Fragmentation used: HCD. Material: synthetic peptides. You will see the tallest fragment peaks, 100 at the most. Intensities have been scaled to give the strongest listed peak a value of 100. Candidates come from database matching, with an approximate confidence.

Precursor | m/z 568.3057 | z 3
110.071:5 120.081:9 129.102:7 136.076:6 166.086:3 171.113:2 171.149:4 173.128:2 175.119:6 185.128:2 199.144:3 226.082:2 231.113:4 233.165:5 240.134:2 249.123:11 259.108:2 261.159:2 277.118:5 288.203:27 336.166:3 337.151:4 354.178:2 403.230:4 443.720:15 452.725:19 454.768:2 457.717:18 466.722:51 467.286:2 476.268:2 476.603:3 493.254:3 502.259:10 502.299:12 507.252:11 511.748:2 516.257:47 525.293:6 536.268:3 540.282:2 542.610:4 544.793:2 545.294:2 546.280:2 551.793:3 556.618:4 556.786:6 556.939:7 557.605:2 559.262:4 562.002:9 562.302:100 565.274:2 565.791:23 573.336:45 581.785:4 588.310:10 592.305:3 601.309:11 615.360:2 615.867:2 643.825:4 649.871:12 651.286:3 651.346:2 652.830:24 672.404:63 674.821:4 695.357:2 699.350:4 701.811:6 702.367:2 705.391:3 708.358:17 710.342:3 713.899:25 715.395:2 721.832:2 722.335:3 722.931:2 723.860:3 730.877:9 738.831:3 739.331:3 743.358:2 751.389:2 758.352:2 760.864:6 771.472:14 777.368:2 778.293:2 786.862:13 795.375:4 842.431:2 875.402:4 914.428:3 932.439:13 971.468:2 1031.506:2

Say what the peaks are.
175.119 -> y1 +R; 288.203 -> y2 +L; 403.230 -> y3 +D; 502.299 -> y4 +V; 573.336 -> y5 +A; 672.404 -> y6 +V; 771.472 -> y7 +V; 454.768 -> y8++ +H; 649.871 -> y11++ +SRF; 713.899 -> y12++ +Q; 476.268 -> y12+++; 525.293 -> y13+++ +F; 277.118 -> b2 +EF; 795.375 -> b6; 932.439 -> b7 +H; 466.722 -> b7++; 1031.506 -> b8 +V; 516.257 -> b8++; 565.791 -> b9++ +V; 601.309 -> b10++ +A; 708.358 -> b12++ +VD; 705.391 -> y12-NH3++; 259.108 -> b2-H2O; 777.368 -> b6-H2O; 914.428 -> b7-H2O; 457.717 -> b7-H2O++; 507.252 -> b8-H2O++; 556.786 -> b9-H2O++; 592.305 -> b10-H2O++; 699.350 -> b12-H2O++; 249.123 -> a2; 562.302 -> prec-H2O+++; 171.113 -> int VA; 171.149 -> int VV-CO; 199.144 -> int VV; 110.071 -> immonium H; 120.081 -> immonium F; 476.603 -> y12+++ isotope

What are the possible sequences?
EFQSRFHVVAVDLR
Confidence: almost certain, 99%
Not ruled out: none found